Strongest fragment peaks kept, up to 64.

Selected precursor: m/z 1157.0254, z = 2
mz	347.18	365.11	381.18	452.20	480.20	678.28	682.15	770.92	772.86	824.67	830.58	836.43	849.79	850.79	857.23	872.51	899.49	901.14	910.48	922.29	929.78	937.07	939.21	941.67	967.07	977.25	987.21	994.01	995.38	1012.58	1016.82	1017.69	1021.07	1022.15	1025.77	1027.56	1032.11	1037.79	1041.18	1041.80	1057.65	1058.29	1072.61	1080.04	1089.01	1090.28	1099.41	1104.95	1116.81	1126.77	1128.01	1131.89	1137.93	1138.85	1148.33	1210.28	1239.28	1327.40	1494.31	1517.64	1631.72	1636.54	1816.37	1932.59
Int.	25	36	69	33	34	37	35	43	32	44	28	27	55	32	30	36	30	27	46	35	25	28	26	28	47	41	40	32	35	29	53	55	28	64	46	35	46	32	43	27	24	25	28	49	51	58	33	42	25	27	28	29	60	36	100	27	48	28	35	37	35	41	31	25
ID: DK(+8)EVSDDEAEEK(+8)EDK(+8)EEEK(+8) (prob. 0.99)
Modified residues: a heavy SILAC label on K2, a heavy SILAC label on K12, a heavy SILAC label on K15 and a heavy SILAC label on K19
Molecular formula: C67[13C]24H145N15[15N]8O45
Mass error: +1.3 ppm
Explained intensity: 22%
Cleavages seen: 8 of 18
Observed mass: 2312.036 Da
Marked peaks:
381.18	b3
480.20	b4
678.28	y5
682.15	b6
922.29	y7
967.07	y16²⁺
1058.29	y8
1080.04	b18²⁺
1099.41	y18²⁺
1148.33	precursor-H2O²⁺
1631.72	y13
1932.59	y16

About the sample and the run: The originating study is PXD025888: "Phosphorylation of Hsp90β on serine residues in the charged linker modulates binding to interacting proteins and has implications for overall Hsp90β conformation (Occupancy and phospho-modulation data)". This sample is of Homo sapiens origin. For these measurements the instrument was Orbitrap Fusion. Fragment m/z values are accurate only to about 0.5.